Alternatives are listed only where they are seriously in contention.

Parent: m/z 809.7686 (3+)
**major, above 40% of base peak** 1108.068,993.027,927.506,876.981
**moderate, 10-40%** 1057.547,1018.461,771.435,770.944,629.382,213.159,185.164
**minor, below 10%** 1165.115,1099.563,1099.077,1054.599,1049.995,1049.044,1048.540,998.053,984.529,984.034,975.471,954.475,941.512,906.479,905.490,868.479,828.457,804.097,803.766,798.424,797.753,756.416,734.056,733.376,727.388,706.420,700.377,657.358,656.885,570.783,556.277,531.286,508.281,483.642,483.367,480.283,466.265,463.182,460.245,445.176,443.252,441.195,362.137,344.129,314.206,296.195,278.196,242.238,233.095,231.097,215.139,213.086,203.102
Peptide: VLTEMTPDEVIQTLLDAGLRGR
ID confidence: fairly confident, 90%
Modified residues: none
Chemical formula: C104H179N29O35S
Monoisotopic mass: 2426.2839 Da
Matched intensity: 78%
Backbone bonds with an ion: 10 of 21
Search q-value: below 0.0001
Protein: Respiratory-chain NADH dehydrogenase 51 Kd subunit (CLOSTASPAR_04869, C0D6H2)
Neutral mass: 2426.284 Da
Residues whose order the peaks leave open: V1-L2, I11-D16, A17-R22
Fragment assignments:
185.164: a2+
203.102: internal-TE-CO
213.086: internal-PD
213.159: b2+
215.139: internal-LT
231.097: internal-TE
233.095: internal-MT
296.195: b3-H2O+
314.206: b3+
344.129: internal-TEM-H2O
362.137: internal-TEM
441.195: internal-PDEV
443.252: b4+
445.176: internal-MTPD
463.182: internal-TEMT
556.277: b5-H2O+
629.382: y6+
656.885: y12++
706.420: y13++
727.388: y7-NH3+
770.944: y14++
803.766: parent-H2O+++
804.097: parent-NH3+++
828.457: y15++
876.981: y16++
927.506: y17++
993.027: y18++
1048.540: y19-H2O++
1049.044: y19-H2O++ isotope
1054.599: y10-NH3+
1057.547: y19++
1099.563: y20-NH3++
1108.068: y20++

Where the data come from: The sample: material: cell lysate; treatment: vehicle (DMSO); time: 4 h. Protein cleavage by trypsin. The instrument in this experiment was Orbitrap Fusion.